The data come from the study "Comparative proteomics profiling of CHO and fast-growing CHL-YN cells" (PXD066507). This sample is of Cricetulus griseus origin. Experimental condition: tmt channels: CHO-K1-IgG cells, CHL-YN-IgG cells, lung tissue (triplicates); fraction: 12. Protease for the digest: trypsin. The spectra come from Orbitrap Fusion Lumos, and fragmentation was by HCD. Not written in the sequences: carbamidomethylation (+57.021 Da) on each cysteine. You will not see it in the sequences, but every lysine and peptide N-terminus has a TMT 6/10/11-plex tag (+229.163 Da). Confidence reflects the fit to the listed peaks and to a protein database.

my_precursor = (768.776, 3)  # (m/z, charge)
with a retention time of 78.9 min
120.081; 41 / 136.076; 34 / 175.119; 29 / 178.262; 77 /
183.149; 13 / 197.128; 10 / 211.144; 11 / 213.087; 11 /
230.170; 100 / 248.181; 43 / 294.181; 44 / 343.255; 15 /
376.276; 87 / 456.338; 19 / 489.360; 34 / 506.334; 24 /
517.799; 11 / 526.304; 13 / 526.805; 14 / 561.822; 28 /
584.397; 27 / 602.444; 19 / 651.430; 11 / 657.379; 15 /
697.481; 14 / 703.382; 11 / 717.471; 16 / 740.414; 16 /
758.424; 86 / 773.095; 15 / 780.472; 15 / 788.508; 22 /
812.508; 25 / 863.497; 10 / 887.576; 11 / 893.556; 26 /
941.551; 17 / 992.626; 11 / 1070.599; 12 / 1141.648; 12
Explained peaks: 175.12 (y1 +R), 651.43 (y5), 780.47 (y6 +E), 893.56 (y7 +L), 992.63 (y8 +V), 343.26 (b1 +L), 456.34 (b2 +L), 584.40 (b3 +Q), 697.48 (b4 +L), 812.51 (b5 +D), 941.55 (b6 +E), 1070.60 (b7 +E), 230.17 (tag ion)
Leading candidate: LLQLDEENQVLELLIHR
Estimated probability: 0.99
Molecular formula: C100[13C]4H175N26[15N]O31 | Explained intensity: 31% | Bonds covered: 12 of 16 | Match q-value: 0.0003 | Organism: Cricetulus griseus | Observed mass: 2303.306 Da